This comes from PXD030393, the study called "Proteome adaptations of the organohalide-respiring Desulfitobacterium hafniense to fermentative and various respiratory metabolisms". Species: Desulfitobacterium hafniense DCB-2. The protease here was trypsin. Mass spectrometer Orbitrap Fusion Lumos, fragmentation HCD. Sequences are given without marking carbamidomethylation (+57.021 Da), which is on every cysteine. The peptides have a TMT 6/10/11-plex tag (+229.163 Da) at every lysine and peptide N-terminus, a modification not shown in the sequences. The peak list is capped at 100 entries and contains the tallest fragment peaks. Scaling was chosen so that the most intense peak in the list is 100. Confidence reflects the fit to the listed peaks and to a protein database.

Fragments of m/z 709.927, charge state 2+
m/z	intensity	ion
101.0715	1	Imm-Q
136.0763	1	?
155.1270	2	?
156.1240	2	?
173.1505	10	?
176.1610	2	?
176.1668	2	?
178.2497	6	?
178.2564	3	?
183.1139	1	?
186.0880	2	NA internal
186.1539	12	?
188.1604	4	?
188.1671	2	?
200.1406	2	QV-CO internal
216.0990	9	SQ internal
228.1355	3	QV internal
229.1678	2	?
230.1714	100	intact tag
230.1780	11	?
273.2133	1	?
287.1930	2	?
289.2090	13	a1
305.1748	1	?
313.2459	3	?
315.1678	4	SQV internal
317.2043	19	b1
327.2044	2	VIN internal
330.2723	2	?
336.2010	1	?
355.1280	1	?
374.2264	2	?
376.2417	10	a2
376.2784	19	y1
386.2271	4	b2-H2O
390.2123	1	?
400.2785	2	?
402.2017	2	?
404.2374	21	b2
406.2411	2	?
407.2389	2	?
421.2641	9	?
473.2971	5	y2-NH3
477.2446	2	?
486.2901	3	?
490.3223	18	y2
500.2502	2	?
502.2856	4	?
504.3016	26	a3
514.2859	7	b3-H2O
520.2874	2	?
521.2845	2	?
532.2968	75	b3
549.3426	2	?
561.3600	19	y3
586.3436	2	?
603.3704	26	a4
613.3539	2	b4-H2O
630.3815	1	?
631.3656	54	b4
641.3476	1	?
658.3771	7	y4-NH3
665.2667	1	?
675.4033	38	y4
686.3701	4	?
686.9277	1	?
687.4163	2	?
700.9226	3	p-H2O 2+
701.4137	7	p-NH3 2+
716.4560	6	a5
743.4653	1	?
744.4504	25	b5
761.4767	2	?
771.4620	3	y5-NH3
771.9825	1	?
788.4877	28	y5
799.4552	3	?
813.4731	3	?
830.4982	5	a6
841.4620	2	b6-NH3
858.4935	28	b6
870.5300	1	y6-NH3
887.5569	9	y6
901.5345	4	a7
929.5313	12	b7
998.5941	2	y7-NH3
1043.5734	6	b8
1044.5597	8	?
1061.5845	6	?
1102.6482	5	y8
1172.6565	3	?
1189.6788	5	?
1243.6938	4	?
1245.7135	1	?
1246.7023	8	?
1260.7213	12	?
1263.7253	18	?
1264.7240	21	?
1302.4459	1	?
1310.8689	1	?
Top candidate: SSQVINANK
Conf.: very strong
Elemental formula: C55[13C]8H109N15[15N]2O19
Bond coverage: 8 of 8
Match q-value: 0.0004
Residues whose order the peaks leave open: none